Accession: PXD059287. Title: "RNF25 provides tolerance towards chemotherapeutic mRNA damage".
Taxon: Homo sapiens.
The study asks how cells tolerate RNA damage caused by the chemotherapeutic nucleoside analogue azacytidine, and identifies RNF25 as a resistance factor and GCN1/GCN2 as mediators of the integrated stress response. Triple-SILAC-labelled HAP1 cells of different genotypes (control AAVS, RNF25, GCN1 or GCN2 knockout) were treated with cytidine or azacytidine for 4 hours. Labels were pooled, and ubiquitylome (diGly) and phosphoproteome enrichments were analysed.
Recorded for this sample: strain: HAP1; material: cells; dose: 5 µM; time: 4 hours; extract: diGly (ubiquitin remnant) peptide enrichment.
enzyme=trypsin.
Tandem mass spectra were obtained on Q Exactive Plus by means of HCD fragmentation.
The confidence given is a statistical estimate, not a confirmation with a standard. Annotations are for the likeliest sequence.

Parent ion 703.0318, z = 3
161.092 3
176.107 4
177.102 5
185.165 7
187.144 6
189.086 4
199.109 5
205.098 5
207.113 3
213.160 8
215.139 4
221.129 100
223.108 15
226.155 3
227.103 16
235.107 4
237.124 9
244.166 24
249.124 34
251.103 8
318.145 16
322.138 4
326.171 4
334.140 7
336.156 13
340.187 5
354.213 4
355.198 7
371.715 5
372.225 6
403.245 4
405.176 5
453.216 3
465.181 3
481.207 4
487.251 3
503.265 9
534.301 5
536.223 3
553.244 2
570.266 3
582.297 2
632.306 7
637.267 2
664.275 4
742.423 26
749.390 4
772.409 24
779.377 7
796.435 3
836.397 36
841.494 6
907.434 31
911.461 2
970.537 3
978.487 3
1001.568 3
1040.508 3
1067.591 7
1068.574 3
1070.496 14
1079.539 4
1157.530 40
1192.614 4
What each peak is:
- y3, 403.245
- y6, 742.423
- y6^2+, 371.715
- y7, 841.494
- y8, 970.537
- y9, 1067.591
- y9^2+, 534.301
- b2, 189.086
- b5, 582.297
- b7, 796.435
- b8, 911.461
- b9, 1040.508
- a2, 161.092
Candidates:
1) TSEK[Label:13C(6)15N(2)]QTLDEPEVPEIFTK[Label:13C(6)15N(2)], probability 90%
Modifications: a heavy SILAC label on K4 and a heavy SILAC label on K18
Mass error: +1.5 ppm
Protein's organism: Homo sapiens
Residues the ladder does not order: T1-S2, E3-Q5, T6-L7, P13-I15, F16-K18